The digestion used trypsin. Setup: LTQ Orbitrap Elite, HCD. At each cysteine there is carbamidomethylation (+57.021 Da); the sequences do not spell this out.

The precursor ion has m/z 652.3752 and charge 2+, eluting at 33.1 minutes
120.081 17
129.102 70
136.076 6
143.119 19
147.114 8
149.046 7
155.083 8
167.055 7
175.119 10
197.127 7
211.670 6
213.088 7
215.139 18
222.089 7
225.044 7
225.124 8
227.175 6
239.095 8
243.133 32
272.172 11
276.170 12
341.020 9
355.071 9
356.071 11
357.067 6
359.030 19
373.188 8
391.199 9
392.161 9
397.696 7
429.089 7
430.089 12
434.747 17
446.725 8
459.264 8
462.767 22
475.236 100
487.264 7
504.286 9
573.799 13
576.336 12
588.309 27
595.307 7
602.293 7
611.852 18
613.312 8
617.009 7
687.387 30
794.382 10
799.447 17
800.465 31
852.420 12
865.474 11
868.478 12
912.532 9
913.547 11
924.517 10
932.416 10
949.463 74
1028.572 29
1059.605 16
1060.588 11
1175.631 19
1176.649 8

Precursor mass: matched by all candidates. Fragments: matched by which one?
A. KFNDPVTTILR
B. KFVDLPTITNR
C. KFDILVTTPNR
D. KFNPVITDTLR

C - KFDILVTTPNR. b and y ions matched to peaks: 5 for A, 4 for B, 11 for C and 7 for D.

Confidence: firm
Peak assignments:
- F immonium, 120.08
- y1, 175.12
- b2, 276.17
- b3-H2O, 373.19
- b3, 391.20
- y4, 487.26
- b4, 504.29
- y5, 588.31
- y6, 687.39
- y7, 800.47
- y8, 913.55
- y9, 1028.57
- y10, 1175.63